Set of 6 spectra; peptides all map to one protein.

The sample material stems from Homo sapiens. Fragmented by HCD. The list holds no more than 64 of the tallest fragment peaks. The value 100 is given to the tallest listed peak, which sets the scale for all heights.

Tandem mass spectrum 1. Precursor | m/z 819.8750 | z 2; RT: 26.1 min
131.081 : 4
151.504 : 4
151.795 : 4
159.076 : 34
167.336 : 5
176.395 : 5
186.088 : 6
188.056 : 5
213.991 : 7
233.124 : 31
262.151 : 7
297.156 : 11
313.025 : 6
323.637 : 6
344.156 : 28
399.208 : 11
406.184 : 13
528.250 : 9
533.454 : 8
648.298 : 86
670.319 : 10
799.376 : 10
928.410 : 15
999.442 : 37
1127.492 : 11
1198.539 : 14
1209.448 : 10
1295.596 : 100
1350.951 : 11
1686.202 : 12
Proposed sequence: SAGQPAQAEEAAEHSR
Conf.: 0.99
Labelled peaks: 262.151 y_2, 399.208 y_3, 528.250 y_4, 670.319 y_6, 799.376 y_7, 928.410 y_8, 999.442 y_9, 1127.492 y_10, 1198.539 y_11, 1295.596 y_12, 648.298 y_12^2+, 159.076 b_2, 344.156 b_4, 131.081 a_2, 186.088 internal GQ, 297.156 internal QPA

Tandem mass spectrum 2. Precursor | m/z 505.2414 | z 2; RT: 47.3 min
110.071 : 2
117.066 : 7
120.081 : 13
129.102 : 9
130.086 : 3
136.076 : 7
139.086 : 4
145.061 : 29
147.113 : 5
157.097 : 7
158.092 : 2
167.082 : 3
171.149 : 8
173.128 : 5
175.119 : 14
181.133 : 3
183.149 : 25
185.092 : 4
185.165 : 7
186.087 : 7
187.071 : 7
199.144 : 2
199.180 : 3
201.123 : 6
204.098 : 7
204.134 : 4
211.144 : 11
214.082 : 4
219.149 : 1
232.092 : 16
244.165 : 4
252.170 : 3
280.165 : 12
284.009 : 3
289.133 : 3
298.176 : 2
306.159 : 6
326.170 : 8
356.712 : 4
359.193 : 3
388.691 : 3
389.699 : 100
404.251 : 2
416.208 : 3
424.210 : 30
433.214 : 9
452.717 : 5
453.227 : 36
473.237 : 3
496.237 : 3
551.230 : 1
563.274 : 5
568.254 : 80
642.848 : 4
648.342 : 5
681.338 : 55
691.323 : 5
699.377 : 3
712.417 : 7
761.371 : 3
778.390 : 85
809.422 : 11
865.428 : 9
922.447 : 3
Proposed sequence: SGSPLDFMR
Conf.: 0.99
Labelled peaks: 175.119 y_1, 306.159 y_2, 453.227 y_3, 568.254 y_4, 681.338 y_5, 778.390 y_6, 389.699 y_6^2+, 865.428 y_7, 433.214 y_7^2+, 922.447 y_8, 145.061 b_2, 232.092 b_3, 158.092 y_1-NH3, 289.133 y_2-NH3, 551.230 y_4-NH3, 761.371 y_6-NH3, 424.210 y_7-H2O^2+, 452.717 y_8-H2O^2+, 214.082 b_3-H2O, 117.066 a_2, 204.098 a_3, 496.237 precursor-H2O^2+, 157.097 internal SP-CO, 167.082 internal SP-H2O, 183.149 internal PL-CO, 185.092 internal SP, 211.144 internal PL, 280.165 internal SPL-H2O, 298.176 internal SPL, 326.170 internal PLD, 473.237 internal PLDF, 120.081 imm. F

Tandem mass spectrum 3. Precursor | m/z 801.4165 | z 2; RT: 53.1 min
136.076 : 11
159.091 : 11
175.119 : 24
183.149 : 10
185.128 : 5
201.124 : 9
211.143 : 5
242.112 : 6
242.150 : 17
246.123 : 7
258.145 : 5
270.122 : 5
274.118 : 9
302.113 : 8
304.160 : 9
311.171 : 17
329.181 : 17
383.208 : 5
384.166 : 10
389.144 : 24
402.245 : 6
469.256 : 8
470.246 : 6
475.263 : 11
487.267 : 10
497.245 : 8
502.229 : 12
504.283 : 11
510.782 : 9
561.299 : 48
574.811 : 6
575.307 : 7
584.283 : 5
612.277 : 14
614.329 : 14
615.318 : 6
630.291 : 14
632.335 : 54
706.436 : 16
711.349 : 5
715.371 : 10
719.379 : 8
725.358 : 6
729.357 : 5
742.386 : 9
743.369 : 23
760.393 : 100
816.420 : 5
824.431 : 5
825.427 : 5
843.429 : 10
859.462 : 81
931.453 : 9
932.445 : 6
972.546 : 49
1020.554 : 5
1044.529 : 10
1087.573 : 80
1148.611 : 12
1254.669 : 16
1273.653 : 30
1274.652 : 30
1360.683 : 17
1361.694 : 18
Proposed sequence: AGLSWDLVQAGSIER
Conf.: 0.99
Labelled peaks: 175.119 y_1, 304.160 y_2, 561.299 y_5, 632.335 y_6, 760.393 y_7, 859.462 y_8, 972.546 y_9, 1087.573 y_10, 1273.653 y_11, 1360.683 y_12, 242.150 b_3, 329.181 b_4, 630.291 b_6, 743.369 b_7, 614.329 y_6-H2O, 742.386 y_7-H2O, 311.171 b_4-H2O, 497.245 b_5-H2O, 612.277 b_6-H2O, 725.358 b_7-H2O, 824.431 b_8-H2O, 715.371 a_7, 201.124 internal LS, 246.123 internal SW-CO, 258.145 internal GLS, 274.118 internal SW, 302.113 internal WD, 389.144 internal SWD, 502.229 internal LSWD, 159.091 imm. W, 825.427 b_8-H2O M+1, 1274.652 y_11 M+1, 1361.694 y_12 M+1

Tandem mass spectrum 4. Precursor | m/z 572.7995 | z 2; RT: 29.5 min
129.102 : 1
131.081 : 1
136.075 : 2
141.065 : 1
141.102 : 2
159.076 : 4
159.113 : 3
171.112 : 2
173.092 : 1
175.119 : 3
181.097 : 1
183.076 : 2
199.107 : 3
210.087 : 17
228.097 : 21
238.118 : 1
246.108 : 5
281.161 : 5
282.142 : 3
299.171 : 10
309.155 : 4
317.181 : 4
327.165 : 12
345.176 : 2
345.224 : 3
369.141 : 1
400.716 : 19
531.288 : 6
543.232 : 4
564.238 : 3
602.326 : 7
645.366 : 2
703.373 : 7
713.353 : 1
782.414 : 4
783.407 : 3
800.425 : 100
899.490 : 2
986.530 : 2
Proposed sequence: GTSVPTAGEAVR
Conf.: 0.99
Labelled peaks: 175.119 y_1, 345.224 y_3, 531.288 y_5, 602.326 y_6, 703.373 y_7, 800.425 y_8, 400.716 y_8^2+, 899.490 y_9, 986.530 y_10, 159.076 b_2, 246.108 b_3, 345.176 b_4, 782.414 y_8-H2O, 141.065 b_2-H2O, 228.097 b_3-H2O, 327.165 b_4-H2O, 131.081 a_2, 317.181 a_4, 171.112 internal AV, 173.092 internal TA, 181.097 internal PT-H2O, 199.107 internal PT

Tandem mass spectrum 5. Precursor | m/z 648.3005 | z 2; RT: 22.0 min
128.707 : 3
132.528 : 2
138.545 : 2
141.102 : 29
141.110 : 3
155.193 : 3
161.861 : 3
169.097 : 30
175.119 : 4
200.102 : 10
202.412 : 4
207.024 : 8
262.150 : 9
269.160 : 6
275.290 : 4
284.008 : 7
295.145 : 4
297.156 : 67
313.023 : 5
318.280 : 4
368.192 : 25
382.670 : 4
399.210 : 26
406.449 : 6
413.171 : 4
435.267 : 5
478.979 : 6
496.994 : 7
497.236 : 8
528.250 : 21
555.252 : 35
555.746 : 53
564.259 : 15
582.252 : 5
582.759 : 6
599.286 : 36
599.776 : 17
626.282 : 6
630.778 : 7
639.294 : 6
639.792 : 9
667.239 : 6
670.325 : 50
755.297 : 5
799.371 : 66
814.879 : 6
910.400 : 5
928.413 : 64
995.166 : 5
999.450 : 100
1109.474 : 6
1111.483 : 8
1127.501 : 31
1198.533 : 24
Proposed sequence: PAQAEEAAEHSR
Conf.: 0.99
Labelled peaks: 175.119 y_1, 262.150 y_2, 399.210 y_3, 528.250 y_4, 599.286 y_5, 670.325 y_6, 799.371 y_7, 928.413 y_8, 999.450 y_9, 1127.501 y_10, 564.259 y_10^2+, 1198.533 y_11, 599.776 y_11^2+, 169.097 b_2, 297.156 b_3, 368.192 b_4, 497.236 b_5, 626.282 b_6, 910.400 y_8-H2O, 555.252 y_10-H2O^2+, 555.746 y_10-NH3^2+, 141.102 a_2, 269.160 a_3, 639.294 precursor-H2O^2+, 639.792 precursor-NH3^2+, 200.102 internal AQ

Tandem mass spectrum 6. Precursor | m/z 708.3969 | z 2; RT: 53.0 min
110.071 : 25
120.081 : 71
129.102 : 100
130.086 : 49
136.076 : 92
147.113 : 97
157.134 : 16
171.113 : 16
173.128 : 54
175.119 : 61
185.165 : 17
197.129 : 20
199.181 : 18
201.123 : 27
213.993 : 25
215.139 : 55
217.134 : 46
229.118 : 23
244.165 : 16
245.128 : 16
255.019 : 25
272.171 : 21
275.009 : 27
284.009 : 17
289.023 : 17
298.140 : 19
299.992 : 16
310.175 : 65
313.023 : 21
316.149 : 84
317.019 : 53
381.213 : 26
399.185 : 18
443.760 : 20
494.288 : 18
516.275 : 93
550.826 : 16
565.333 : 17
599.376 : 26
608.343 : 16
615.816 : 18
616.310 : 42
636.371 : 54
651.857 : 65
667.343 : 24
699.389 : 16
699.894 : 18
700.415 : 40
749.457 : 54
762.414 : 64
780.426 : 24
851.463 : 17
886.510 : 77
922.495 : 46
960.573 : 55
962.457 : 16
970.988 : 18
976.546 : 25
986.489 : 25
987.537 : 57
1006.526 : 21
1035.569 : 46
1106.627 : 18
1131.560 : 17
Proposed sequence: LSDLTHLAALAYK
Conf.: 0.99
Labelled peaks: 147.113 y_1, 310.175 y_2, 381.213 y_3, 565.333 y_5, 636.371 y_6, 749.457 y_7, 886.510 y_8, 443.760 y_8^2+, 550.826 y_10^2+, 608.343 y_11^2+, 651.857 y_12^2+, 201.123 b_2, 316.149 b_3, 667.343 b_6, 780.426 b_7, 851.463 b_8, 922.495 b_9, 1035.569 b_10, 1106.627 b_11, 129.102 y_1-H2O, 130.086 y_1-NH3, 298.140 b_3-H2O, 762.414 b_7-H2O, 173.128 a_2, 699.389 precursor-H2O^2+, 699.894 precursor-NH3^2+, 197.129 internal LT-H2O, 215.139 internal LT, 229.118 internal DL, 110.071 imm. H, 136.076 imm. Y

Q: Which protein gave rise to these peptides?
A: Tigger transposable element-derived protein 5 (TIGD5, Q53EQ6).

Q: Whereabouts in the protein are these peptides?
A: SGSPLDFMR (442-450), AGLSWDLVQAGSIER (461-475), SAGQPAQAEEAAEHSR (493-508), PAQAEEAAEHSR (497-508), LSDLTHLAALAYK (510-522), GTSVPTAGEAVR (582-593).

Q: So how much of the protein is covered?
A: 65 out of 642 residues (10%).